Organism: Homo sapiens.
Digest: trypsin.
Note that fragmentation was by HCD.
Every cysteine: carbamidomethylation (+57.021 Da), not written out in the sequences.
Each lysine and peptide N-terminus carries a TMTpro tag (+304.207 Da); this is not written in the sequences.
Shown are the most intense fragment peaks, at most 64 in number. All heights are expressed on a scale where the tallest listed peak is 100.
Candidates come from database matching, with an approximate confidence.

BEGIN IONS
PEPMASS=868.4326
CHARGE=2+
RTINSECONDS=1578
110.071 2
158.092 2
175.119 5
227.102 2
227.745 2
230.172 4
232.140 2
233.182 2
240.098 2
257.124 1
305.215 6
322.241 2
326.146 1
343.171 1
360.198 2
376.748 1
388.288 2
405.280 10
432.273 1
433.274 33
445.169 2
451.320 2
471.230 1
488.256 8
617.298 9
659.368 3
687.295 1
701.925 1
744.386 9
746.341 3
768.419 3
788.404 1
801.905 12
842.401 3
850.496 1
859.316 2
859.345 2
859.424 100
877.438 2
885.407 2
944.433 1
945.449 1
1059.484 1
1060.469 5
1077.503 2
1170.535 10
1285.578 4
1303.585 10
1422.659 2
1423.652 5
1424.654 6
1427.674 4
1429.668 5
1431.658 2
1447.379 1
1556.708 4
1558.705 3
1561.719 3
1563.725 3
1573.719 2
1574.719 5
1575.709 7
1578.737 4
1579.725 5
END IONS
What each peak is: {"y1 +R": 175.119, "y2 +G": 232.140, "y3 +Q": 360.198, "y4 +Q": 488.256, "y5 +E": 617.298, "y6 +E": 746.341, "y7 +L": 859.424, "y8 +W[Dioxidation]": 1077.503, "y10 +PE": 1303.585, "b1 +Q": 433.274, "b3 +PE": 659.368, "b4 +W[Dioxidation]": 877.438, "y1-17": 158.092, "y3-17": 343.171, "y4-17": 471.230, "y7-17": 842.401, "y8-18": 1059.484, "y8-17": 1060.469, "y10-18": 1285.578, "a1": 405.280, "int PE": 227.102, "int QQ": 257.124, "int PEW[Dioxidation]": 445.169, "int PEW[Dioxidation]LE": 687.295, "whole tag": 305.215}
Candidate: QPEW[Dioxidation]LEEQQGR, probability 0.90
Mods: dioxidation on W4
Molecular formula: C68[13C]7H115N19[15N]2O26
Monoisotopic mass: 1734.8498 Da
Mass error: +0.5 ppm
Share of listed intensity explained: 63%
Backbone bonds with an ion: 9 of 10
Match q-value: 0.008
Protein's organism: Homo sapiens
Measured neutral mass: 1734.851 Da
Order not shown by the fragments: P2-E3